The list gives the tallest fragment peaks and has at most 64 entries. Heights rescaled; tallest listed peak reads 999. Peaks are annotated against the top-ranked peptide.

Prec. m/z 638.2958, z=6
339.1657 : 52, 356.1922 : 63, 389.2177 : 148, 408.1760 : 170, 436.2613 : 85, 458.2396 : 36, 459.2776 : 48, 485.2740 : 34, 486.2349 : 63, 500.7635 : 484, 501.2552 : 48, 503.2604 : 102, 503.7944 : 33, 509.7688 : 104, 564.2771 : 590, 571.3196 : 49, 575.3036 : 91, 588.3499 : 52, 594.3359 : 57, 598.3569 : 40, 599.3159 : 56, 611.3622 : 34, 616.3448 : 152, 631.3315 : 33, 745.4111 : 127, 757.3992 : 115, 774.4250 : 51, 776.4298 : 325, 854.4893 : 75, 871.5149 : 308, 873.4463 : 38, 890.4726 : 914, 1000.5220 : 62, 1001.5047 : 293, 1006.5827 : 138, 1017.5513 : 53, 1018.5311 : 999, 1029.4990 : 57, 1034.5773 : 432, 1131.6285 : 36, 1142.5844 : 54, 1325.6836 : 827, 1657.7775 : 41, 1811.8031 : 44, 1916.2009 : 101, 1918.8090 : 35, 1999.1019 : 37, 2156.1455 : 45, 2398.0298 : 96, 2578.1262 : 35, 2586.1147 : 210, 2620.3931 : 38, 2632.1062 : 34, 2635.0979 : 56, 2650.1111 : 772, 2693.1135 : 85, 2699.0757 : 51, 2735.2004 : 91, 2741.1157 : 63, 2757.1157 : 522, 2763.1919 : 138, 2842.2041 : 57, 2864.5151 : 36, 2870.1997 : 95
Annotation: 575.3036 = y5 | 745.4111 = y7 | 1918.8090 = b16 | 2757.1157 = b24 | 2842.2041 = a25 | 2870.1997 = b25
Possible peptides:
#1 GRC[+57.0215]GGRM[+31.9898]FDC[+57.0215]RDVAFTVGEGEDHDIPIGIDKALE - less likely, 30%

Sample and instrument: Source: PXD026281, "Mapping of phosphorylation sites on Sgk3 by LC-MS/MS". Species: Homo sapiens. The study maps phosphorylation sites on recombinant human Sgk3 kinase purified from two expression hosts, insect Sf9 cells and human HEK 293T cells, to check stimulation loop, turn motif and hydrophobic motif phosphorylation. Each purified protein was digested with GluC and analysed by LC-MS/MS. Peptides were produced with Glu-C as the protease. What were the spectra measured on? Q Exactive. Peaks come from MaxQuant's processed lists, in which most multiply charged fragments are given as 1+.